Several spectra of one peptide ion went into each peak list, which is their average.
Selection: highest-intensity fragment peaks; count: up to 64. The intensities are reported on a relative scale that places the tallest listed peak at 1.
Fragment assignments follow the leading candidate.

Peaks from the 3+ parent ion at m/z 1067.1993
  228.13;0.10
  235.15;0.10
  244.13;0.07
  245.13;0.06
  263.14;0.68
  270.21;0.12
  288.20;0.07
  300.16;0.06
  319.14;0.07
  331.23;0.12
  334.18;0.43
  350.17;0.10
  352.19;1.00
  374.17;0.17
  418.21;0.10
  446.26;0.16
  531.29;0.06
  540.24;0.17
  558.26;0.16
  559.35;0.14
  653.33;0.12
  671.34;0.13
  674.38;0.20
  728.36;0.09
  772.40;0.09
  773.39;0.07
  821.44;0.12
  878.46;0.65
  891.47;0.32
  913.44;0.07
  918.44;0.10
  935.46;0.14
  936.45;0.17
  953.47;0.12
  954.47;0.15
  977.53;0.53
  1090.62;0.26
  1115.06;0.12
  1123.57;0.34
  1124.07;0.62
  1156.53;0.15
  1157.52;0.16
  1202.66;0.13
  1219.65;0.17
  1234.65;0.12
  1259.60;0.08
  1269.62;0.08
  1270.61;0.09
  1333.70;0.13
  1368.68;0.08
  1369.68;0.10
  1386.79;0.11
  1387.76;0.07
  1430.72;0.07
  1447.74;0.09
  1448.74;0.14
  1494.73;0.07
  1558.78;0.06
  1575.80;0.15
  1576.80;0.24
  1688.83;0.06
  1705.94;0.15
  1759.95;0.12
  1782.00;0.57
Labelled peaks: b2 at 228.13; GVS internal at 244.13; PF internal at 245.13; DLA internal at 300.16; NFG internal at 319.14; y3 at 331.23; PFE internal at 374.17; NFGV internal at 418.21; y4 at 446.26; b5 at 531.29; PPFES internal at 558.26; y5 at 559.35; PPFESI internal at 671.34; y6 at 674.38; b8-H2O at 772.40; b8-NH3 at 773.39; y7 at 821.44; y8 at 878.46; b9-H2O at 935.46; b9-NH3 at 936.45; b9 at 953.47; y9 at 977.53; y10 at 1090.62; y21-H2O++ at 1115.06; y21++ at 1124.07; y11 at 1219.65; y12 at 1333.70; y13-H2O at 1430.72; y13 at 1448.74; y15-H2O at 1558.78; y15 at 1576.80
Candidates: {"INFGVSATYPPFESIGAN[Deamidated]NEIVGFDIDLAK": "95%"}
Theoretical neutral mass: 3198.5761 Da; Intensity explained: 46%; Cleavages seen: 15 of 29; Organism: Escherichia coli; Residues the ladder does not order: I1-N2, F3-V5, S6-Y9, P10-I15, G16-A17, L28-K30

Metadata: Sample from Escherichia coli. Method used for fragmentation: HCD.